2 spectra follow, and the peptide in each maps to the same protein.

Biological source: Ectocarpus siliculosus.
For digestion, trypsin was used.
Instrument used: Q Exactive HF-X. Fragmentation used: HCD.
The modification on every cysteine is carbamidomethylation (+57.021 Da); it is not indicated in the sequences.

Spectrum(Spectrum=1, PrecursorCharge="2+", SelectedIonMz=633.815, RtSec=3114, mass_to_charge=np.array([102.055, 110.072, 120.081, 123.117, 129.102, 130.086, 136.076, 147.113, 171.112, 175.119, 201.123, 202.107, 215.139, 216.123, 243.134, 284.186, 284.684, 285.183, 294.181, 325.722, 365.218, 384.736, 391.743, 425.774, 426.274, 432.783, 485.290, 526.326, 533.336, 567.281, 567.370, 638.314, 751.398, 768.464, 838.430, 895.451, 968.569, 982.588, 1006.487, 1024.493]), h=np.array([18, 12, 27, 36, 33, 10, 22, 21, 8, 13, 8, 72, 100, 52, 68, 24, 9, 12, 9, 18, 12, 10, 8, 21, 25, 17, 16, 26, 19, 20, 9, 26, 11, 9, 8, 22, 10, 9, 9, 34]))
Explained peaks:
* 147.113 = y1 +K
* 294.181 = y2 +F
* 365.218 = y3 +A
* 567.281 = y5 +SD
* 638.314 = y6 +A
* 751.398 = y7 +L
* 838.430 = y8 +S
* 895.451 = y9 +G
* 1024.493 = y10 +E
* 243.134 = b2 +LE
* 129.102 = y1-H2O
* 130.086 = y1-NH3
* 1006.487 = y10-H2O
* 215.139 = a2
* 201.123 = internal SL
* 102.055 = imm E
* 120.081 = imm F
Candidate sequences:
1. LEEGSLASDAFK, probability 0.99

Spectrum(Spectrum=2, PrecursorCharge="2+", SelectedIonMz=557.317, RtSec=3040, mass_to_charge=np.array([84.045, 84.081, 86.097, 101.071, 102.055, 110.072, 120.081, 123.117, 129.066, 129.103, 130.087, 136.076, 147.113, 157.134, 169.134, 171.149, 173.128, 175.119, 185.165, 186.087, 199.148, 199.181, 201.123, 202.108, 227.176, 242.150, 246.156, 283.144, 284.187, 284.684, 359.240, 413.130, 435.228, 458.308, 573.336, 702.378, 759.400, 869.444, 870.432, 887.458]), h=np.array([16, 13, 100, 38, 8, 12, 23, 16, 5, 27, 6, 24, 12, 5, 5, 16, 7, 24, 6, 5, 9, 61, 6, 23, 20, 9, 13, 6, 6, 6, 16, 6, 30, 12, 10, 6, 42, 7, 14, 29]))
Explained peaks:
* 175.119 = y1 +R
* 246.156 = y2 +A
* 359.240 = y3 +L
* 458.308 = y4 +V
* 573.336 = y5 +D
* 702.378 = y6 +E
* 759.400 = y7 +G
* 887.458 = y8 +Q
* 227.176 = b2 +LL
* 869.444 = y8-H2O
* 870.432 = y8-NH3
* 435.228 = y8-H2O^2
* 199.181 = a2
* 186.087 = internal QG
* 242.150 = internal LQ
* 84.045 = imm E-H2O
* 86.097 = imm L/I
* 101.071 = imm Q
* 102.055 = imm E
Candidate sequences:
1. LLQGEDVLAR, probability 0.99

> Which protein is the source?
Peptidyl-prolyl cis-trans isomerase (Esi_0019_0186, D8LHC5).

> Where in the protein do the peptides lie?
LLQGEDVLAR (144-153), LEEGSLASDAFK (166-177).

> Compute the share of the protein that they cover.
That is 22 of 215 residues, so 10%.